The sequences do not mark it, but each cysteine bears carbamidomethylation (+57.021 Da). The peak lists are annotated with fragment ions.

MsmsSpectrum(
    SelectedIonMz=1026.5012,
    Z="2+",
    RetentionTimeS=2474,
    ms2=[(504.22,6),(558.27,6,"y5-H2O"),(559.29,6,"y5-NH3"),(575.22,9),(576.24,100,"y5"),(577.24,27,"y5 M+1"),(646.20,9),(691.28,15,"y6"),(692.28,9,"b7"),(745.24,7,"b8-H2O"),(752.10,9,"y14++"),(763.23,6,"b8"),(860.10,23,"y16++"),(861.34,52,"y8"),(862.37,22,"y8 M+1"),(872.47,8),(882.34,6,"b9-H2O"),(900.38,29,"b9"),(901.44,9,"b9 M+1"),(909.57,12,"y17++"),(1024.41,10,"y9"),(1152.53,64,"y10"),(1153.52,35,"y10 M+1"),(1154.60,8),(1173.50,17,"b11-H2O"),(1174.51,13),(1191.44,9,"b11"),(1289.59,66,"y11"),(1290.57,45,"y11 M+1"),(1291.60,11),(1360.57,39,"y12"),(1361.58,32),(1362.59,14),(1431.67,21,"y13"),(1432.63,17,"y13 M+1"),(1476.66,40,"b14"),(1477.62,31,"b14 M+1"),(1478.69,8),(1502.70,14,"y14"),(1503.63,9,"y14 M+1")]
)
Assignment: YAVSEAAAHKYGIDWASGR 99%
Molecular formula: C92H134N26O28 | Monoisotopic mass: 2050.9861 Da | Mass error: +0.9 ppm | Backbone bonds with an ion: 11 of 18 | Protein: Ficolin-3 (FCN3, O75636) | Protein positions: 267-285 | Organism: Homo sapiens | Observed mass: 2050.988 Da

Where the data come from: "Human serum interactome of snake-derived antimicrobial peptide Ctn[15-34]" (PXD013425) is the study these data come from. Species: Homo sapiens. Digest: trypsin. Spectra from LTQ Orbitrap Velos, fragmentation method CID. MS2 resolution: low (0.5 m/z tolerance).